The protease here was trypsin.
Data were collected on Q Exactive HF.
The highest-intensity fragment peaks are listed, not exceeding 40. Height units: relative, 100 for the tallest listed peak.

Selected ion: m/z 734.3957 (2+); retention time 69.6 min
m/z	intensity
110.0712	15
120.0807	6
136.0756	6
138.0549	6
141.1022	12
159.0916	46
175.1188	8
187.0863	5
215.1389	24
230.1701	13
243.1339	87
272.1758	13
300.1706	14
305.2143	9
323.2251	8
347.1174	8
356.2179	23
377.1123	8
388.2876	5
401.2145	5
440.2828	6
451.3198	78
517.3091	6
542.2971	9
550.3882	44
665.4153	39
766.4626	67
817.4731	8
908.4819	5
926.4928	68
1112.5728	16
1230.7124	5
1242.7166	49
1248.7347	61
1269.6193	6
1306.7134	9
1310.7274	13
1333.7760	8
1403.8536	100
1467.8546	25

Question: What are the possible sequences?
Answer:
* LELWC[Carbamidomethyl]TDVK[TMTpro] | almost certain

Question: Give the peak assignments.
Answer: immonium W at 159.0916 | a2+ at 215.1389 | b2+ at 243.1339 | int(LW-CO) at 272.1758 | int(LW) at 300.1706 | tag ion at 305.2143 | int(WC[Carbamidomethyl]) at 347.1174 | b3+ at 356.2179 | int(C[Carbamidomethyl]TD) at 377.1123 | y1+ at 451.3198 | b4+ at 542.2971 | y2+ at 550.3882 | y3+ at 665.4153 | y4+ at 766.4626 | y5-H2O+ at 908.4819 | y5+ at 926.4928 | y6+ at 1112.5728

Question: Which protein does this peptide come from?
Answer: 26S proteasome non-ATPase regulatory subunit 13 (Psmd13, B0BN93), residues 353 to 361.

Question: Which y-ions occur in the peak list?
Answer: y1, y2, y3, y4, y5 and y6.

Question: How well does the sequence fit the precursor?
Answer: Calculated m/z: 734.3955; error: +0.3 ppm.